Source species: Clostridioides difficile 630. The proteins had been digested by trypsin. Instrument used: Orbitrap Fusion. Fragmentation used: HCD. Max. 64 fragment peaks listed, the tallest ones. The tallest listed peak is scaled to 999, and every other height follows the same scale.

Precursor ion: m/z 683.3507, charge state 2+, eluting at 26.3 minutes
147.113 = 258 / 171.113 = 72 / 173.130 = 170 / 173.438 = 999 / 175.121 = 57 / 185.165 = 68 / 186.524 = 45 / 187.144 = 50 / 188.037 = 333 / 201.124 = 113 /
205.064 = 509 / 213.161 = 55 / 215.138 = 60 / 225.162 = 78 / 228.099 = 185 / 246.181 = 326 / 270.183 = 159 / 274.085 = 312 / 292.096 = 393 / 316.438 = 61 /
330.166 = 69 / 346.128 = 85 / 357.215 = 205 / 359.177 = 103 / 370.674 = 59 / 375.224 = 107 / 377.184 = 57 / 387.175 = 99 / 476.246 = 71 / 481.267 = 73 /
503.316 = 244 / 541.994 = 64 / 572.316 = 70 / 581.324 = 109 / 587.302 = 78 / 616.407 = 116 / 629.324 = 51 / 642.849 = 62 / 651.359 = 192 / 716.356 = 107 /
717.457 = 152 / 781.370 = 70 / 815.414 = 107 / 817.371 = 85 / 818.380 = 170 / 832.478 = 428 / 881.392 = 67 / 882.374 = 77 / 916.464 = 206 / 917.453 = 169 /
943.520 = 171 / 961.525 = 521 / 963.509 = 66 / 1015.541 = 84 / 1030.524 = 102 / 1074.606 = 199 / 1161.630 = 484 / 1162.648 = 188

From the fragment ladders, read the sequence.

From precursor m/z 683.3507 and charge 2+, the neutral mass comes to 1364.687 Da.

The y series is read from the C-terminus and starts from water plus a proton (19.018):
y1 147.113: +128.095 = K
y2 246.181: +99.068 = V
y3 375.224: +129.043 = E
y4 503.316: +128.092 = K
y5 616.407: +113.091 = L/I
y6 717.457: +101.050 = T
y7 832.478: +115.021 = D
y8 961.525: +129.047 = E
y9 1074.606: +113.081 = L/I
y10 1161.630: +87.024 = S
From the end of the y ladder to the whole peptide (MH+): 204.06 = a gap that may be C + T, or G + M(+15.99) (this step gives no order)

Here is the b series, read from the N-terminus and starting from a proton (1.007):
b2 205.064: +204.057 = a gap that may be C + T, or G + M(+15.99) (this step gives no order)
b3 292.096: +87.032 = S

Combined: <204.057>SLEDTLKEVK. These steps give only the mass of each gap. Read L as L or I.

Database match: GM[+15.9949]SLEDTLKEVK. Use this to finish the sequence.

204.057 Da is GM[+15.9949], whose residues add up to 204.057.
Calculated mass 1364.686 Da; observed 1364.687 Da.

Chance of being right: 99%
Peaks accounted for:
y1: 147.113
internal SL-CO: 173.130
internal TL-CO: 187.144
internal SL: 201.124
b2: 205.064
internal TL: 215.138
b3-CH4SO: 228.099
y2: 246.181
b3-H2O: 274.085
b3: 292.096
internal SLE: 330.166
internal EDT: 346.128
y3-H2O: 357.215
y3: 375.224
b4-H2O: 387.175
y8^2: 481.267
y4: 503.316
y10-H2O^2: 572.316
y10^2: 581.324
y5: 616.407
y6: 717.457
y7: 832.478
y8-H2O: 943.520
y8: 961.525
y9: 1074.606
y10: 1161.630